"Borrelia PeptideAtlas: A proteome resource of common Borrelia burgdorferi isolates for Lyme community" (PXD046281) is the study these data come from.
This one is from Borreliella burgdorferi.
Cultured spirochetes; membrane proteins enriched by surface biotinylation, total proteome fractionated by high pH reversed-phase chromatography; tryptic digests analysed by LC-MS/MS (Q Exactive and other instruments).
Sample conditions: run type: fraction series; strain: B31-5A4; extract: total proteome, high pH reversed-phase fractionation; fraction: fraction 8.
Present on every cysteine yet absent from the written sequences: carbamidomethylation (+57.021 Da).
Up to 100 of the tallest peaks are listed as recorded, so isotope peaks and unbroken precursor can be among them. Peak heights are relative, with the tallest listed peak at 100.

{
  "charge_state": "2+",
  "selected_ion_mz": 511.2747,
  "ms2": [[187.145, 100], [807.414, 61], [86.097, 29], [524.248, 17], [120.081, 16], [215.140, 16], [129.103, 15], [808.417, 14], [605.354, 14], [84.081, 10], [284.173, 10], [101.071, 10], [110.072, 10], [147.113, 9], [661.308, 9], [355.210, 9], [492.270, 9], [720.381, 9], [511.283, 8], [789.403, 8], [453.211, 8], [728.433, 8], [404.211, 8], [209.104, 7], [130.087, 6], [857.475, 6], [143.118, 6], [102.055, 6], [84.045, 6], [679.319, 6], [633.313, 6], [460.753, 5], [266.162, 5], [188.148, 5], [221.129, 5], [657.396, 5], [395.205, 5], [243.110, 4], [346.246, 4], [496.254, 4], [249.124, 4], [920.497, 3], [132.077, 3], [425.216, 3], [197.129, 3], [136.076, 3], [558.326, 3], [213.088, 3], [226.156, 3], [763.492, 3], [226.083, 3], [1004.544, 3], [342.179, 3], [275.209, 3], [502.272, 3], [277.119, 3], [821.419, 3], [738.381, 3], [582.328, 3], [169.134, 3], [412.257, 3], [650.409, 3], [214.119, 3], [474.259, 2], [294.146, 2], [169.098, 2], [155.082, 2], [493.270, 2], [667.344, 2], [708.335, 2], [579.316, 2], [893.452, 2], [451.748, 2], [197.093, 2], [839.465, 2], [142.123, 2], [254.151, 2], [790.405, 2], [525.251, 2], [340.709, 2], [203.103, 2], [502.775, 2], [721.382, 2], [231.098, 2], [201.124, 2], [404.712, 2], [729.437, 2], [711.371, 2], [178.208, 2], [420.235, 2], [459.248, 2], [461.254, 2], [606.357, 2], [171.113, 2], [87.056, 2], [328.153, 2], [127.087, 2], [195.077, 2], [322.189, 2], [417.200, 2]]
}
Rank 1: TLRM[+15.9949]N[+0.9840]LSGI [moderate, 80%] or TLM[+15.9949]RN[+0.9840]LSGI [very low, 5%]
Measured neutral mass: 1020.535 Da
Interpreted peaks, assuming the first:
86.10 immonium L/I
171.11 y2-H2O
187.15 a2
188.15 a2 isotope
197.13 b2-H2O
201.12 LS internal
215.14 b2
395.21 y7-H2O++
404.21 y7++
404.71 y7++ isotope
451.75 y8-H2O++
460.75 y8++
461.25 y8++ isotope
502.27 precursor-H2O++
502.78 precursor-H2O++ isotope
511.28 precursor++
633.31 b5
789.40 y7-H2O
790.41 y7-H2O isotope
807.41 y7
808.42 y7 isotope
920.50 y8